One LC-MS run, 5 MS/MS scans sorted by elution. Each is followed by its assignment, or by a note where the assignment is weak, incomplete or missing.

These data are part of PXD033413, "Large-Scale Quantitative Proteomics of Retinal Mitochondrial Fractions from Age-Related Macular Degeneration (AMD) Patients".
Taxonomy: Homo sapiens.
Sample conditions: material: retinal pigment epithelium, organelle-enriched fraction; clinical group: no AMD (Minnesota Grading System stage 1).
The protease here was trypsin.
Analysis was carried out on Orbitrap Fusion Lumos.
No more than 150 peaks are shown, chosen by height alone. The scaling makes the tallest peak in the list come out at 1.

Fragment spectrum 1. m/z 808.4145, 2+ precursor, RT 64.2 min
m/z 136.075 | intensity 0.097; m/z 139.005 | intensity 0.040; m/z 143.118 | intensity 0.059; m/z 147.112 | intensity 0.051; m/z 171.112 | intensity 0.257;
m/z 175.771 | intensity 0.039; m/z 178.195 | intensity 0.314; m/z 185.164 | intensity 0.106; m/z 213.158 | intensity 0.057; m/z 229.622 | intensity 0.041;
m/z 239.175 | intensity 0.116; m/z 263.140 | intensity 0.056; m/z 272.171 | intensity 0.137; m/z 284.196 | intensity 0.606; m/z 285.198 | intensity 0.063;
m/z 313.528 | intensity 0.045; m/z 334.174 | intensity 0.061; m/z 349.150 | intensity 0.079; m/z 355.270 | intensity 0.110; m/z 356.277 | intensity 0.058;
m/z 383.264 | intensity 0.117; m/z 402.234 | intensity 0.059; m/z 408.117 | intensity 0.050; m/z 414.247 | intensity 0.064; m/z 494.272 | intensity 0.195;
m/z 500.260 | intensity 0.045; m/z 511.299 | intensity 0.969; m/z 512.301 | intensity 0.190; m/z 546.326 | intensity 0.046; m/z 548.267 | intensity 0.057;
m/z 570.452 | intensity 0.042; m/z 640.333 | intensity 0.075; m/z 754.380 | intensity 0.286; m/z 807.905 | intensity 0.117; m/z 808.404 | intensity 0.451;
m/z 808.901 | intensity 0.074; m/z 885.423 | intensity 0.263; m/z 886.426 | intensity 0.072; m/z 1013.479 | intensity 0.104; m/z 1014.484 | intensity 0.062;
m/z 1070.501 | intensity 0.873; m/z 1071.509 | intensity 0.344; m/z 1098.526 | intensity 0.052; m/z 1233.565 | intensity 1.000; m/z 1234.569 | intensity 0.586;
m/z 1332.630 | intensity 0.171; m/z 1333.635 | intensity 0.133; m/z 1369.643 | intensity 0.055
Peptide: VALVYGQMNEPPGAR(+14.02) [85%]; or none of these [15%]
Modifications: methylation on R15
Matched intensity: 79%
Protein: ATP synthase F(1) complex subunit beta, mitochondrial (ATP5F1B, P06576)
Measured neutral mass: 1614.814 Da
Marked peaks: y11 1233.565, y5 511.299, y10 1070.501, b3 284.196, y11 isotope 1234.569, y10 isotope 1071.509, y7 754.380, y8 885.423, b2 171.112, y5-NH3 494.272, y5 isotope 512.301, y12 1332.630, y12 isotope 1333.635, b4 383.264, a4 355.270, LV-CO internal 185.164, y9 1013.479, imm Y 136.075, YGQ internal 349.150, y6 640.333, y8 isotope 886.426, y4 414.247, b3 isotope 285.198, y9 isotope 1014.484, a2 143.118, LV internal 213.158, VY internal 263.140, b5 546.326

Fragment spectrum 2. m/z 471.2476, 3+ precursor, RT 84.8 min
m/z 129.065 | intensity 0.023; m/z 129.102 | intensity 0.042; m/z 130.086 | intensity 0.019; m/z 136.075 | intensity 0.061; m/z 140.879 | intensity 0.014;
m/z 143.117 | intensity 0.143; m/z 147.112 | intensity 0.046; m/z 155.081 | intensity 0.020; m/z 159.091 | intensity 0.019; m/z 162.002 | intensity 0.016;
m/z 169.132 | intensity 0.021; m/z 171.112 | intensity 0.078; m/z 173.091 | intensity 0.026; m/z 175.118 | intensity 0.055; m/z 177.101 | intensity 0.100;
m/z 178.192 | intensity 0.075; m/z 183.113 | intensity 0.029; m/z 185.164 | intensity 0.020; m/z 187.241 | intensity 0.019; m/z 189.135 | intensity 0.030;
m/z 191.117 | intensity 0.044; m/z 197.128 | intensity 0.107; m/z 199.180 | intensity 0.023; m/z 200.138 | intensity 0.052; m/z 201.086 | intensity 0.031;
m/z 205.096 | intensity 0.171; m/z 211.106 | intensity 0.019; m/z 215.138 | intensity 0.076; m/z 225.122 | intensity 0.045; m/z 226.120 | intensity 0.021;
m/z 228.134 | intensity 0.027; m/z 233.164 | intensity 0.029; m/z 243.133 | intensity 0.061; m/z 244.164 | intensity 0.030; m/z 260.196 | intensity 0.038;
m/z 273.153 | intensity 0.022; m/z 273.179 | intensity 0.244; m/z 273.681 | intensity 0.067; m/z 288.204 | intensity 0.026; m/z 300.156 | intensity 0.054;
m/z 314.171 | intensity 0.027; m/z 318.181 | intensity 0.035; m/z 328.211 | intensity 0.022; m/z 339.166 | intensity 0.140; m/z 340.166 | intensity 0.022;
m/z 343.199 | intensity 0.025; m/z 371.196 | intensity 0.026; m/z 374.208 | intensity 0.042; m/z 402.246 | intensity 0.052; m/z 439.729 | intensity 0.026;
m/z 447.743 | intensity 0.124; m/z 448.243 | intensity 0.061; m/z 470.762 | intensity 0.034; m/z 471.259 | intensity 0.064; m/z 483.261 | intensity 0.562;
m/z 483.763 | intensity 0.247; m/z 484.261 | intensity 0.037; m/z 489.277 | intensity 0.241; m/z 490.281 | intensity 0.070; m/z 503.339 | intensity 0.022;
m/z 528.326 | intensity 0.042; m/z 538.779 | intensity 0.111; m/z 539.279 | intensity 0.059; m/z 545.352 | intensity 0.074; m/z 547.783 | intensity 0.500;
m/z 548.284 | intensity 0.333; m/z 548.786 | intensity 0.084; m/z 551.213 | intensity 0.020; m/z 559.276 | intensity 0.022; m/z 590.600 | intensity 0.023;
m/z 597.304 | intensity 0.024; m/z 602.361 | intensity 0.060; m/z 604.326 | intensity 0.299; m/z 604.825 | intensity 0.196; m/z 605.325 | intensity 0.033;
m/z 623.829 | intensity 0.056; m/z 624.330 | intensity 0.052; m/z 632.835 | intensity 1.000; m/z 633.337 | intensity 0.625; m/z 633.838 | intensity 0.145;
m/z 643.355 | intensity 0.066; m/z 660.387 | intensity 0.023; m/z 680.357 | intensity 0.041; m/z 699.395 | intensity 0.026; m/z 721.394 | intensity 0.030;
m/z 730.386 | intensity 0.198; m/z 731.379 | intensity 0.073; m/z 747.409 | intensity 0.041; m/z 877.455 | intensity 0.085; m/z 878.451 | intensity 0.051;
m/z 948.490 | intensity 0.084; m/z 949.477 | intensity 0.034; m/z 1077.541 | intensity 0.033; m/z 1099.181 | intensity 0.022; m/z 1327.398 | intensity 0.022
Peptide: FGLEAFSDSLR(+14.02)R [80%]; or FGLEAFSDSLRR(+14.02) [5%]
The fragments leave the site open.
Protein: Retinol dehydrogenase 5 (RDH5, Q92781)
Measured neutral mass: 1410.721 Da
Marked peaks, taking the likeliest candidate: y11++ 632.835, y11++ isotope 633.337, y8++ 483.261, y9++ 547.783, y9++ isotope 548.284, y10++ 604.326, y8++ isotope 483.763, y4++ 273.179, y6-NH3 730.386, y10++ isotope 604.825, b2 205.096, y11++ 2nd isotope 633.838, GL-CO internal 143.117, y7++ 447.743, y9-H2O++ 538.779, a2 177.101, y7-NH3 877.455, y9++ 2nd isotope 548.786, y8-NH3 948.490, GL internal 171.112, LE-CO internal 215.138, y4 545.352, y4++ isotope 273.681, y5-NH3 643.355, LE internal 243.133, y7++ isotope 448.243, y9-H2O++ isotope 539.279, y11-H2O++ 623.829, y1 175.118, GLE internal 300.156, y11-H2O++ isotope 624.330, y7-NH3 isotope 878.451, LE-H2O internal 225.122, y4-NH3 528.326, y6++ 374.208, y6 747.409, y8++ 2nd isotope 484.261, b3 318.181, y10++ 2nd isotope 605.325, y9-NH3 1077.541, EA internal 201.086, LEA internal 314.171, EA-CO internal 173.091, y2-NH3 328.211

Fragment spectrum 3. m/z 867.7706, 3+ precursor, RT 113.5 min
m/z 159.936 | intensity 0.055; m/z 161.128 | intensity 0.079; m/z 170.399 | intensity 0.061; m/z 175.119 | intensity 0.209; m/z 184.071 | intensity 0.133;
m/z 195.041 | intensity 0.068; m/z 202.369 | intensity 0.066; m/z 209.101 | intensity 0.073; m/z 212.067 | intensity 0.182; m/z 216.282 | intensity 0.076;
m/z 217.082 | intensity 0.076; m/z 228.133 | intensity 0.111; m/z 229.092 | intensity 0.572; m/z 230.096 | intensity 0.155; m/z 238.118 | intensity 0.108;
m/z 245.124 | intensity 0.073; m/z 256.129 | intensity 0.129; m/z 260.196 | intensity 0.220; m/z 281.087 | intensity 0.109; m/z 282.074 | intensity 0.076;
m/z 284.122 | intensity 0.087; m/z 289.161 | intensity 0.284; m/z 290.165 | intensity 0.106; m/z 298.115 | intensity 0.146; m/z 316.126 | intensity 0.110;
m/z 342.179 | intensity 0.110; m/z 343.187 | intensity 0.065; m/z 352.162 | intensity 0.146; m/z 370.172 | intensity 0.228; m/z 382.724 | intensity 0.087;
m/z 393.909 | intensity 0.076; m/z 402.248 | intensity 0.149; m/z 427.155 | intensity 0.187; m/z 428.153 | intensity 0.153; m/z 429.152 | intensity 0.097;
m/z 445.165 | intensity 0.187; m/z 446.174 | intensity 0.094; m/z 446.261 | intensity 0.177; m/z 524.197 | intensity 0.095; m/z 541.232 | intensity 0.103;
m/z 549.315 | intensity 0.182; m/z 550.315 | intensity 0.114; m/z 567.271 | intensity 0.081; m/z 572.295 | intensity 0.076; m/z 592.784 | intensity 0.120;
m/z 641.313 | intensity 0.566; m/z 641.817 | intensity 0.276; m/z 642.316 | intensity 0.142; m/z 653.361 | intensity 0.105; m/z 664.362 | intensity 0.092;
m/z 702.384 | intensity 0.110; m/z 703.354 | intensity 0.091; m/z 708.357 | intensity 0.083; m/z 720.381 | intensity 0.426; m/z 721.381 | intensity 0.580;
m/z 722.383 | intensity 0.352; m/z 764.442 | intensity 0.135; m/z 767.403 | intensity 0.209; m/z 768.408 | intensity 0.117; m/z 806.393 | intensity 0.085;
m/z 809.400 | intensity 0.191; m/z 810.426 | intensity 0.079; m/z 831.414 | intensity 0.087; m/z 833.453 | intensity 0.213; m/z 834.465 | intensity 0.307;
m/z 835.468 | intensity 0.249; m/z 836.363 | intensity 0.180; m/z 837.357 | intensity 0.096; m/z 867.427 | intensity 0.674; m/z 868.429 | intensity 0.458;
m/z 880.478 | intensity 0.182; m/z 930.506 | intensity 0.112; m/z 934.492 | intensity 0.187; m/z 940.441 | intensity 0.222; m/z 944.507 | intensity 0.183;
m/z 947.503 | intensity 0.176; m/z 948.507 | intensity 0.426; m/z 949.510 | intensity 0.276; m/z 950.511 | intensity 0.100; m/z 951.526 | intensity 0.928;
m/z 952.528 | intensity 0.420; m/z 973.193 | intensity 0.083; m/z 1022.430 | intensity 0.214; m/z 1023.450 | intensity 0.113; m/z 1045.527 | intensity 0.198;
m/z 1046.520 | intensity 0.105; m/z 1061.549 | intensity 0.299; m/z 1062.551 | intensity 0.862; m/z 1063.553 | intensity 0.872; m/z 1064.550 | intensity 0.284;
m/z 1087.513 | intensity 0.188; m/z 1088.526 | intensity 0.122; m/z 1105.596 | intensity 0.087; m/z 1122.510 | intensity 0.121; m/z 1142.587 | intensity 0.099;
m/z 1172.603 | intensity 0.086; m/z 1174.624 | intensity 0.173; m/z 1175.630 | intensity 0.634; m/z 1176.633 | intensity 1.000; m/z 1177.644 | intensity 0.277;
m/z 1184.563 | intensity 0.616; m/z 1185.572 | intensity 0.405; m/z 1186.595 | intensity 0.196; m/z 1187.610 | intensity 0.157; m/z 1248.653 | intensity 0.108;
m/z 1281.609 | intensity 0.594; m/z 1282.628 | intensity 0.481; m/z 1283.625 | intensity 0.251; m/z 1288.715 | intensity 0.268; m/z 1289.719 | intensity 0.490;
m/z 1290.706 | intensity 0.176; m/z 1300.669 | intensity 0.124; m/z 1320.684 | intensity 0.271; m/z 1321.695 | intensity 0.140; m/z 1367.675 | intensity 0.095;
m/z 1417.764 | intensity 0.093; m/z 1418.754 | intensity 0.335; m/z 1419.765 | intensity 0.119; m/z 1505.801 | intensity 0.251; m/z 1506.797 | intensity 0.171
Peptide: no peptide assigned
Measured neutral mass: 2600.290 Da

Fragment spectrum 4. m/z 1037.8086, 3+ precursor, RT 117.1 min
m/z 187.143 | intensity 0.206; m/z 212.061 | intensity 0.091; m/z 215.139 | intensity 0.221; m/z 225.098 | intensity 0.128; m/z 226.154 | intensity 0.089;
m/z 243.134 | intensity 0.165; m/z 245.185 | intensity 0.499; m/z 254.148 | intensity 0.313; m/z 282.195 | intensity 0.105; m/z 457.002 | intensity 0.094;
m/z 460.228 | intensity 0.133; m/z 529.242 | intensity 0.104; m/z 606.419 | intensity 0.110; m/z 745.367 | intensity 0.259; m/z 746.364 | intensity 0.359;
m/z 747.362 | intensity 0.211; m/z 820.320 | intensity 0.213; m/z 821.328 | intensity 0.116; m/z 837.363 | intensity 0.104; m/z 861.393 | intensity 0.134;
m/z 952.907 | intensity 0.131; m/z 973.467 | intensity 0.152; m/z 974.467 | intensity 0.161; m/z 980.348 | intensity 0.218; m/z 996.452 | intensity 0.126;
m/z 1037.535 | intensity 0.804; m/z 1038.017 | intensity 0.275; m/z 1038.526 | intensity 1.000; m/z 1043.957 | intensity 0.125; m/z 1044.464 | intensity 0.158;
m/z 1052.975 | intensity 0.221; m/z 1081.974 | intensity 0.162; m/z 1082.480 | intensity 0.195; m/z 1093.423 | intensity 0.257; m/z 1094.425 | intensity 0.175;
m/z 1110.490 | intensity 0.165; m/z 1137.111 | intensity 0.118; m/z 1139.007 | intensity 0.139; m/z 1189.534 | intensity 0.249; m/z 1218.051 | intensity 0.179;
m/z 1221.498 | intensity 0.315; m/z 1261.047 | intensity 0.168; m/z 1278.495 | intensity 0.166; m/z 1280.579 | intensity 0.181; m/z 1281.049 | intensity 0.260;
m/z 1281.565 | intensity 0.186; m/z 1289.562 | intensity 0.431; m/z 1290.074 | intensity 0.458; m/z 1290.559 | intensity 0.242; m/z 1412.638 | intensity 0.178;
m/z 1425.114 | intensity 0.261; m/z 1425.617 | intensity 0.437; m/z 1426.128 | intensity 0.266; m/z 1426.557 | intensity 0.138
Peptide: KEAESC(+57.02)DC(+57.02)LQGFQLTHSLGGGTGSGMGTLL [90%]
Modifications: carbamidomethylation on C6 and carbamidomethylation on C8
Matched intensity: 46%
Measured neutral mass: 3110.404 Da
Marked peaks: y2 245.185, b25++ isotope 1290.074, b28-H2O++ isotope 1425.617, b25++ 1289.562, b10 1221.498, b28-H2O++ 2nd isotope 1426.128, b28-H2O++ 1425.114, b25-NH3++ 1281.049, b9 1093.423, LT internal 215.139, b18++ 1052.975, b8 980.348, b7 820.320, LT-CO internal 187.143, b25-H2O++ 1280.579, b9 isotope 1094.425, b24++ 1261.047, b11 1278.495, b18-H2O++ isotope 1044.464, b16++ 952.907, HS internal 225.098, b17++ 996.452, b18-H2O++ 1043.957, b7 isotope 821.328

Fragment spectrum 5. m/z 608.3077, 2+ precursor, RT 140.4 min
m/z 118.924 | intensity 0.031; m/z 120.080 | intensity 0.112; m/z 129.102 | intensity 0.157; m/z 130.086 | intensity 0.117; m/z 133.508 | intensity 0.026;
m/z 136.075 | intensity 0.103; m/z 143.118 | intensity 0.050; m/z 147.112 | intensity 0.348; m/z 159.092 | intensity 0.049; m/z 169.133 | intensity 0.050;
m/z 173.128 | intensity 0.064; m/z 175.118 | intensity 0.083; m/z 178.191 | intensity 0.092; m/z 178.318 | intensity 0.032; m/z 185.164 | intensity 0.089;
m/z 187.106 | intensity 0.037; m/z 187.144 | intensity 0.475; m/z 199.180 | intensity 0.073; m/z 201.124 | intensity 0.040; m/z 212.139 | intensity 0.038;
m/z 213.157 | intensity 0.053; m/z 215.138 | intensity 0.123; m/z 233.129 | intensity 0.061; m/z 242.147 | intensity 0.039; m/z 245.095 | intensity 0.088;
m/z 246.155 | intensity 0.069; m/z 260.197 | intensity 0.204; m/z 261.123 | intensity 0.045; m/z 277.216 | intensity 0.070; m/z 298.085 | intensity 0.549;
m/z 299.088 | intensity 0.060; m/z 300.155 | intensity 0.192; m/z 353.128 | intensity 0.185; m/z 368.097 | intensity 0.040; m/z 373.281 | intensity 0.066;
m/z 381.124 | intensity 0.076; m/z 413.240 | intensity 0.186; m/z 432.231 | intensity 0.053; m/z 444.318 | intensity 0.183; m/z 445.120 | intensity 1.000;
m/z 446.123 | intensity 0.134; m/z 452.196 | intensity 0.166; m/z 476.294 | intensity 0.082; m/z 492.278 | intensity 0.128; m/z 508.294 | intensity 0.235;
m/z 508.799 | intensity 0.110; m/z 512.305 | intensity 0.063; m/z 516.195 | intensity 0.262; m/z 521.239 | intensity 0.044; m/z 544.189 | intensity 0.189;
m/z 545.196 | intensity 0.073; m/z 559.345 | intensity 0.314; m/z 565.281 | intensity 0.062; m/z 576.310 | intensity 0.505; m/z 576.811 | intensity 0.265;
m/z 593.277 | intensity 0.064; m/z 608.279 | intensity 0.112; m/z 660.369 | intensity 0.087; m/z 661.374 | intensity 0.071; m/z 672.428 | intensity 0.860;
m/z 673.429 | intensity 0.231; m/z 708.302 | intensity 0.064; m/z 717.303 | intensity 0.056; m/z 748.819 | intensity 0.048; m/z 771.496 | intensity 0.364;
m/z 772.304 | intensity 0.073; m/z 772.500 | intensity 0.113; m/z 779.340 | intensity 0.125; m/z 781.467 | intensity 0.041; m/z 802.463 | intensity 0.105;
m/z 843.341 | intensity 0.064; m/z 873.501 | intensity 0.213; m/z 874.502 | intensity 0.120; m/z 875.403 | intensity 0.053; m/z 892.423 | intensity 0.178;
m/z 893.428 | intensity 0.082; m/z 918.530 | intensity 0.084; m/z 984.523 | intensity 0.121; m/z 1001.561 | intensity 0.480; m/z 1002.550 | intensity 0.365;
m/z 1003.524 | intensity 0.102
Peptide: C(+39.99)GPM(+15.99)VLDALIK [75%]; or none of these [25%]
Measured neutral mass: 1214.601 Da
Marked peaks: b4 445.120, y6 672.428, b3 298.085, parent-CH4SO++ 576.310, y7 771.496, y1 147.112, y5 559.345, parent-CH4SO++ isotope 576.811, a5 516.195, y9++ 508.294, y6 isotope 673.429, y2 260.197, LDA internal 300.155, b5 544.189, LDAL internal 413.240, y4 444.318, b9-CH4SO 892.423, y1-H2O 129.102, b4 isotope 446.123, b8-CH4SO 779.340, y1-NH3 130.086, y7 isotope 772.500, y9++ isotope 508.799, VL-CO internal 185.164, PM(+15.99) internal 245.095, y8 918.530, b9-CH4SO isotope 893.428, y9-CH4SO++ 476.294, b4-CH4SO 381.124, b5 isotope 545.196, b7 772.304, y3 373.281, b6-CH4SO 593.277, b8 843.341, b7-CH4SO 708.302, b3 isotope 299.088, VL internal 213.157